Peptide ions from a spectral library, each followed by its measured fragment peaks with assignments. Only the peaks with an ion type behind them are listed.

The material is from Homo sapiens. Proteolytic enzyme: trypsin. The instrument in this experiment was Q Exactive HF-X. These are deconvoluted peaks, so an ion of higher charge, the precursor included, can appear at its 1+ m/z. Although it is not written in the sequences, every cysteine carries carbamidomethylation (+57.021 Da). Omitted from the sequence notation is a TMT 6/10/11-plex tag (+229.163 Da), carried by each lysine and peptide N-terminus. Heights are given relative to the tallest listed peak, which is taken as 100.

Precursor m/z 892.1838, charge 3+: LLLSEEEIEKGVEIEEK
> 2674.543 (100) "parent"
> 230.170 (36) "cleaved tag"
> 343.254 (16) "b1"
> 456.339 (12) "b2"
> 376.276 (11) "y1"
> 1389.838 (10) "y8"
> 2106.128 (8) "y14"
> 1032.579 (8) "y7"
> 315.259 (7) "a1"
> 569.424 (7) "b3"
> 2332.299 (7) "y16"
> 1928.104 (7) "b13"
> 2219.209 (7) "y15"
> 505.318 (6) "y2"
> 1642.970 (5) "b10"
> 1043.584 (5) "b7"
> 1699.995 (5) "b11"
> 876.490 (5) "y5"
> 1799.061 (4) "b12"
> 747.446 (4) "y4"
> 634.362 (4) "y3"
> 1631.967 (4) "y10"
> 1518.884 (4) "y9"
> 914.543 (3) "b6"
> 656.456 (3) "b4"
> 785.500 (3) "b5"
> 1761.010 (3) "y11"
> 1890.054 (3) "y12"
> 1156.670 (3) "b8"
> 2299.271 (2) "b16"
> 2170.231 (2) "b15"
> 1285.712 (2) "b9"
> 2019.094 (2) "y13"
> 975.558 (2) "y6"
> 428.344 (2) "a2"
> 2041.190 (2) "b14"
> 1614.981 (1) "a10"
How sure: 99%